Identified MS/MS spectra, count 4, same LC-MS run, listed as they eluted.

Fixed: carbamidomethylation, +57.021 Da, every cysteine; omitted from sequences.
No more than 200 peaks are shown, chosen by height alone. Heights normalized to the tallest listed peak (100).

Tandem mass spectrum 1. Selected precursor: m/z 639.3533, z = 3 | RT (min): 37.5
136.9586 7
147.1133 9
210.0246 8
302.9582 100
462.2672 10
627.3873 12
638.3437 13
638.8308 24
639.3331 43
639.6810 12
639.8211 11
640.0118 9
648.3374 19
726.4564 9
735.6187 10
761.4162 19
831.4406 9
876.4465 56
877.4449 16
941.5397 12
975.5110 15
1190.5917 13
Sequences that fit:
1) KKAEAVVNTVDISEREK (good)
Bond coverage: 7 of 16
Observed mass: 1915.038 Da
Peak identities: y1 +K = 147.1133; y5 = 648.3374; y6 +I = 761.4162; y7 +D = 876.4465; y8 +V = 975.5110; y10 +NT = 1190.5917; b6 = 627.3873; b7 +V = 726.4564; b9 +NT = 941.5397; b9-H2O++ = 462.2672; y7 isotope = 877.4449

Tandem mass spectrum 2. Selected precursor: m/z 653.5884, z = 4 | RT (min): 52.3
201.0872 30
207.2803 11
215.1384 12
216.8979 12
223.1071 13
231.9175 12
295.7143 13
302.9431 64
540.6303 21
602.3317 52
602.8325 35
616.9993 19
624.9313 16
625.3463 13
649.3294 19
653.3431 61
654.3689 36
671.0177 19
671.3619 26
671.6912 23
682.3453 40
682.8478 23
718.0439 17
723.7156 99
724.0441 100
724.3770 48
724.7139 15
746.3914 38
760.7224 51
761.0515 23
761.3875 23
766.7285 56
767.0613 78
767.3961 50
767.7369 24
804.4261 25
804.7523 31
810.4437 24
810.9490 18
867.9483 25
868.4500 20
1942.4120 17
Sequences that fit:
1) EAIEGTYIDKKCPFTGNVSIRGR (good)
Bond coverage: 9 of 22
Observed mass: 2610.324 Da
Peak identities: y11++ = 602.3317; y12++ +C = 682.3453; y13++ +K = 746.3914; y14++ +K = 810.4437; y14+++ = 540.6303; y15++ +D = 867.9483; y17+++ +YI = 671.0177; y19+++ +GT = 723.7156; y20+++ +E = 766.7285; y21+++ +I = 804.4261; b2 +EA = 201.0872; precursor-NH3++++ = 649.3294; y11++ isotope = 602.8325; y12++ isotope = 682.8478; y19+++ isotope = 724.0441; y19+++ 2nd isotope = 724.3770; y19+++ 3rd isotope = 724.7139; y20+++ isotope = 767.0613; y20+++ 2nd isotope = 767.3961; y20+++ 3rd isotope = 767.7369; y14++ isotope = 810.9490; y15++ isotope = 868.4500

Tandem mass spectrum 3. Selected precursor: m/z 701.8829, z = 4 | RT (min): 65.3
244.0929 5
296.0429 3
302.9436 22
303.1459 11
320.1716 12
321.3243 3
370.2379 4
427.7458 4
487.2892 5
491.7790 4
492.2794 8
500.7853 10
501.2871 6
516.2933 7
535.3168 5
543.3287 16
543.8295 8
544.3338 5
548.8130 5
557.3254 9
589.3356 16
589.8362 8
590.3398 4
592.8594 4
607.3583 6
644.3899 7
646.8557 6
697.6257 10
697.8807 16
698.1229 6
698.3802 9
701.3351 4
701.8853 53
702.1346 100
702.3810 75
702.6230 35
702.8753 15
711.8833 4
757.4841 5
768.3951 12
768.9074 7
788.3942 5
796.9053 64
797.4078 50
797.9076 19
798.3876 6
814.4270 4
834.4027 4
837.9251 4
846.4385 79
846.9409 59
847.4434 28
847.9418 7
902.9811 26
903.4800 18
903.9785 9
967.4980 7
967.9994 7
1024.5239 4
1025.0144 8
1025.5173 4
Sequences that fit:
1) YRPVKLNEIVGNEDTVSRLEVFAR (good)
Bond coverage: 11 of 23
Observed mass: 2803.502 Da
Peak identities: y10++ = 589.3356; y11++ +D = 646.8557; y13++ +NE = 768.3951; y14++ +G = 796.9053; y15++ +V = 846.4385; y16++ +I = 902.9811; y17++ +E = 967.4980; y18++ +N = 1024.5239; b2 +YR = 320.1716; b4 +PV = 516.2933; b5 +K = 644.3899; b8++ +LNE = 500.7853; b9++ +I = 557.3254; b14++ = 814.4270; y14-NH3++ = 788.3942; y15-NH3++ = 837.9251; b2-NH3 = 303.1459; b6-H2O++ = 370.2379; b7-NH3++ = 427.7458; b8-H2O++ = 491.7790; b9-NH3++ = 548.8130; precursor-NH3++++ = 697.6257; precursor++++ = 701.8853; NE internal = 244.0929; b8++ isotope = 501.2871; y10++ isotope = 589.8362; y10++ 2nd isotope = 590.3398; precursor-NH3++++ isotope = 697.8807; precursor++++ isotope = 702.1346; precursor++++ 2nd isotope = 702.3810; y14++ isotope = 797.4078; y14++ 2nd isotope = 797.9076; y15++ isotope = 846.9409; y15++ 2nd isotope = 847.4434; y15++ 3rd isotope = 847.9418; y16++ isotope = 903.4800; y16++ 2nd isotope = 903.9785; y17++ isotope = 967.9994

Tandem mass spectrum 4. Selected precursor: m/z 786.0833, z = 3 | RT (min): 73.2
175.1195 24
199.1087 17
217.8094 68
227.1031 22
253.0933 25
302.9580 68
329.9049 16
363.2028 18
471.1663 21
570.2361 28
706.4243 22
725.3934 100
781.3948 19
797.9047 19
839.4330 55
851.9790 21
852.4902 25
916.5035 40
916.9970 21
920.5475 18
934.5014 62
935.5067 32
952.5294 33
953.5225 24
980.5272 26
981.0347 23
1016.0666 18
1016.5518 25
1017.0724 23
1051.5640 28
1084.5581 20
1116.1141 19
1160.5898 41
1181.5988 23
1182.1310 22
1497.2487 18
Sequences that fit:
1) TRLFSTLDPELMLNPENLPR (good)
Bond coverage: 6 of 19
Observed mass: 2355.228 Da
Peak identities: y1 +R = 175.1195; y6 = 725.3934; y6++ = 363.2028; y7 +N = 839.4330; y8 +L = 952.5294; b8 = 934.5014; b10 +PE = 1160.5898; b8-H2O = 916.5035; b8 isotope = 935.5067

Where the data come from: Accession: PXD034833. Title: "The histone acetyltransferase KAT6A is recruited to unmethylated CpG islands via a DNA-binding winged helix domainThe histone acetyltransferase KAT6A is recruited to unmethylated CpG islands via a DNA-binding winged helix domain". The analysed material came from Homo sapiens. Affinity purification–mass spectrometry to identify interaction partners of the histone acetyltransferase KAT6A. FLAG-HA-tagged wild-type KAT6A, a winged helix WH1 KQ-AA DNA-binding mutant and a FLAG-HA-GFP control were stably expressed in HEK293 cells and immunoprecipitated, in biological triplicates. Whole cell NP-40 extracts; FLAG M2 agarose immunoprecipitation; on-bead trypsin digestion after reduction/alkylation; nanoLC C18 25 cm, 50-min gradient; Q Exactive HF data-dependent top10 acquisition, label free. Recorded for this sample: strain: HEK293; material: cells; extract: FLAG immunoprecipitation. Digested with trypsin. Spectra from Q Exactive HF, fragmentation method HCD.